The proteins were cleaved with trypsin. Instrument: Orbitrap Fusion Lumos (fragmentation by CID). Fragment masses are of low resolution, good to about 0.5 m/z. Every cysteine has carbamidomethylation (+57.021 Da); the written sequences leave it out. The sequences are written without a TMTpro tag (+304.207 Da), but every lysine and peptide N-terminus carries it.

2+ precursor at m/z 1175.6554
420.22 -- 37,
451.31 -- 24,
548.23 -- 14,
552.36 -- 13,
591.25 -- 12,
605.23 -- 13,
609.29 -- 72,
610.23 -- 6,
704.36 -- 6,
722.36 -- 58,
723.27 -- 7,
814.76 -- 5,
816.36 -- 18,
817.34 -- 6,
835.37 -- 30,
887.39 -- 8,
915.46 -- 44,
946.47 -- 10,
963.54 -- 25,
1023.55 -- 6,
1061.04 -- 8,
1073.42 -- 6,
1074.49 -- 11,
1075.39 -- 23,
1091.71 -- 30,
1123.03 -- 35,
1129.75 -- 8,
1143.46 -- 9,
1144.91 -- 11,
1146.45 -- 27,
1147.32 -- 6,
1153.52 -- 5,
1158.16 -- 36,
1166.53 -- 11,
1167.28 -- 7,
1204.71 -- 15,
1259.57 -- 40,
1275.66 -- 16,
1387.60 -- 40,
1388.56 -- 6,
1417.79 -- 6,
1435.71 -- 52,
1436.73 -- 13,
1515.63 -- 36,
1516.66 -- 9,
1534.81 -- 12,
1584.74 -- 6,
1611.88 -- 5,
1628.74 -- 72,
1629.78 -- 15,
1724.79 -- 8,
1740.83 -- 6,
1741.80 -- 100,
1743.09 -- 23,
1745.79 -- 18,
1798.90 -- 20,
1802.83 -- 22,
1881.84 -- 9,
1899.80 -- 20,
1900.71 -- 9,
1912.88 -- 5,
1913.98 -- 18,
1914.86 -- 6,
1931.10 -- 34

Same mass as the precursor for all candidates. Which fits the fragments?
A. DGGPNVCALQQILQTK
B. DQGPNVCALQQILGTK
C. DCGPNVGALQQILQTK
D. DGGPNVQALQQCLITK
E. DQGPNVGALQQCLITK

B, sequence DQGPNVCALQQILGTK.

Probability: 99%
Explained peaks: b1 (420.22) | y1 (451.31) | b2 (548.23) | y2 (552.36) | y3-H2O (591.25) | b3 (605.23) | y3 (609.29) | y3 isotope (610.23) | y4-H2O (704.36) | y4 (722.36) | y4 isotope (723.27) | b5 (816.36) | b5 isotope (817.34) | y5 (835.37) | a6 (887.39) | b6 (915.46) | y6-NH3 (946.47) | y6 (963.54) | y7-H2O (1073.42) | y7-NH3 (1074.49) | b7 (1075.39) | y7 (1091.71) | b8 (1146.45) | b8 isotope (1147.32) | prec-H2O++ (1166.53) | prec-NH3++ (1167.28) | y8 (1204.71) | b9 (1259.57) | y9 (1275.66) | b10 (1387.60) | b10 isotope (1388.56) | y10-H2O (1417.79) | y10 (1435.71) | y10 isotope (1436.73) | b11 (1515.63) | b11 isotope (1516.66) | y11 (1534.81) | b12-NH3 (1611.88) | b12 (1628.74) | b12 isotope (1629.78) | b13-NH3 (1724.79) | b13 (1741.80) | y13 (1745.79) | b14 (1798.90) | y14 (1802.83) | b15-H2O (1881.84) | b15 (1899.80) | b15 isotope (1900.71) | y15-H2O (1912.88) | y15-NH3 (1913.98) | y15-NH3 isotope (1914.86) | y15 (1931.10)